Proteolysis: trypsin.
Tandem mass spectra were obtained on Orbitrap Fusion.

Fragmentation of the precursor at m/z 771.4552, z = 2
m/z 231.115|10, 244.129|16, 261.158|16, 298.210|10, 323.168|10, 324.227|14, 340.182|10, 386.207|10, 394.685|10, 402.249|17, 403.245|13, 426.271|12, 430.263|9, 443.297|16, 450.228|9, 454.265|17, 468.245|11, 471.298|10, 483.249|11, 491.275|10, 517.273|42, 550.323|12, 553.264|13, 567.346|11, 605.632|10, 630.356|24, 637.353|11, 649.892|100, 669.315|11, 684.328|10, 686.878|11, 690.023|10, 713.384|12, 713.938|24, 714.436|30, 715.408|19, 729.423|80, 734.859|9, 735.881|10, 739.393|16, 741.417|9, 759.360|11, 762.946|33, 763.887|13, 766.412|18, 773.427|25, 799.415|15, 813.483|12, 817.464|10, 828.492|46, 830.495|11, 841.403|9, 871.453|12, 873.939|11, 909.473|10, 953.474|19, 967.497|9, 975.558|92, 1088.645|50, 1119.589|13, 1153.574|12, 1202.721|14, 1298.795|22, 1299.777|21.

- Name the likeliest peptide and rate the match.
  - DKPILFVVIDNLR (confidence 99%)

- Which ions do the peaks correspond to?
  y11^2 = 649.892, y8 = 975.558, y6 = 729.423, y9 = 1088.645, y7 = 828.492, y4 = 517.273, prec-17^2 = 762.946, y12^2 M+1 = 714.436, y5 = 630.356, y12^2 = 713.938, y11 = 1298.795, y3 = 402.249, b4 = 454.265, int LF = 261.158, b2 = 244.129, int PIL = 324.227, b7 = 813.483, a4 = 426.271, b5-17 = 550.323, b5 = 567.346, int PILF = 471.298, b3-18 = 323.168

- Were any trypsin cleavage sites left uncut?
  The peptide contains none.